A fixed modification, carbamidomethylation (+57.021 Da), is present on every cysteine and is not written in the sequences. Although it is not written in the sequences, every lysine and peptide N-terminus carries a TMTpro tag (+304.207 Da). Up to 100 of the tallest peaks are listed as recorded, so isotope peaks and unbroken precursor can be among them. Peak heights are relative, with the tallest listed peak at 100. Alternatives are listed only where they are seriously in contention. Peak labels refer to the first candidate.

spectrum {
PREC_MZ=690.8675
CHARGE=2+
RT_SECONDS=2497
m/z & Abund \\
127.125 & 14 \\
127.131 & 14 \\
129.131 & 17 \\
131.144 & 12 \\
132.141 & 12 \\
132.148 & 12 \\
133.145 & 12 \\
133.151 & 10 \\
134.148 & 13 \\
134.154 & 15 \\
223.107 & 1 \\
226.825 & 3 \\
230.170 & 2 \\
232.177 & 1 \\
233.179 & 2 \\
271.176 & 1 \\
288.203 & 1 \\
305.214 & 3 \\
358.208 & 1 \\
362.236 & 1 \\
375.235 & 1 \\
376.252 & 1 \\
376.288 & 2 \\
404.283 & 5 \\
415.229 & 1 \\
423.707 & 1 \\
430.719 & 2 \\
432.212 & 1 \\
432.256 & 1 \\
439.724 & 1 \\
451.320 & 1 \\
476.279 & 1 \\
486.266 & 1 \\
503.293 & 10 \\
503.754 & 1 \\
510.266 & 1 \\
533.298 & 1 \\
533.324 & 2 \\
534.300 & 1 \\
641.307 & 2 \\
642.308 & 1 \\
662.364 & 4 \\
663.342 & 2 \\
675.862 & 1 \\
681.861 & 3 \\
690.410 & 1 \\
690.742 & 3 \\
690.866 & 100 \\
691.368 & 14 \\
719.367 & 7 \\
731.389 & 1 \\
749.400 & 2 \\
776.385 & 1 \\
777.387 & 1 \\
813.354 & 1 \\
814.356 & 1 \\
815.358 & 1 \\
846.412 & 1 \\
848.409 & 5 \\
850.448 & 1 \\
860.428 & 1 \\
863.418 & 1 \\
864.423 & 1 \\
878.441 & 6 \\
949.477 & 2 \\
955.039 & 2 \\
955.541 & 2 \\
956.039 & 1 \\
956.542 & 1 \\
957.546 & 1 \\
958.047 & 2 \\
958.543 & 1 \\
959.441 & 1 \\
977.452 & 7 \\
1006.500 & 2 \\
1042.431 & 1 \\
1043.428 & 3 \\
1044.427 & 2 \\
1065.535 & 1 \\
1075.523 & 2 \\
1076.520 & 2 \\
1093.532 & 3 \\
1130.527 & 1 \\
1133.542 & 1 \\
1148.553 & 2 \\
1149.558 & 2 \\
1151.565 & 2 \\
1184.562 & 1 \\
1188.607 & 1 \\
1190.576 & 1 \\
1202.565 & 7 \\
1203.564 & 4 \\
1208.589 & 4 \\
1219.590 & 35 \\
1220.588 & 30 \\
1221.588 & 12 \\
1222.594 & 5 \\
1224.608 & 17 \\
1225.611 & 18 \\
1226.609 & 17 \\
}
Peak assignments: 288.203 y2 | 375.235 y3 | 432.256 y4 | 503.293 y5 | 719.367 y7 | 848.409 y8 | 977.452 y9 | 404.283 b1 | 533.324 b2 | 662.364 b3 | 749.400 b4 | 878.441 b5 | 949.477 b6 | 1006.500 b7 | 1093.532 b8 | 271.176 y2-17 | 358.208 y3-17 | 415.229 y4-17 | 486.266 y5-17 | 959.441 y9-18 | 731.389 b4-18 | 860.428 b5-18 | 1075.523 b8-18 | 1188.607 b9-18 | 376.288 a1 | 850.448 a5 | 1065.535 a8 | 681.861 p-18^2+ | 690.866 p^2+ | 305.214 whole tag | 127.125 reporter ion | 127.131 reporter ion | 129.131 reporter ion | 131.144 reporter ion | 132.141 reporter ion | 132.148 reporter ion | 133.145 reporter ion | 133.151 reporter ion | 134.148 reporter ion | 134.154 reporter ion | 691.368 p^2+ 13C | 1076.520 b8-18 13C
Best match: VEESEAGSLR (confidence 99%)
Modifications: only the fixed ones; Elemental formula: C51[13C]7H98N14[15N]2O22; Calculated mass: 1379.7217 Da; Precursor error: -0.9 ppm; Intensity explained: 61%; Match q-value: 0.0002

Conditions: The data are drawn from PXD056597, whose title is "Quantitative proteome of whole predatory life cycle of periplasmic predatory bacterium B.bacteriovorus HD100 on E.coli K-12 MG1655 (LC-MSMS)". The sample derives from Bdellovibrio bacteriovorus HD100. Conditions of this sample: strain: HD100 and K-12 MG1655; material: cell pellet; genotype: wild type; medium: Ca/HEPES buffer. Digestion of the proteins employed trypsin. MS instrument: Orbitrap Fusion Lumos.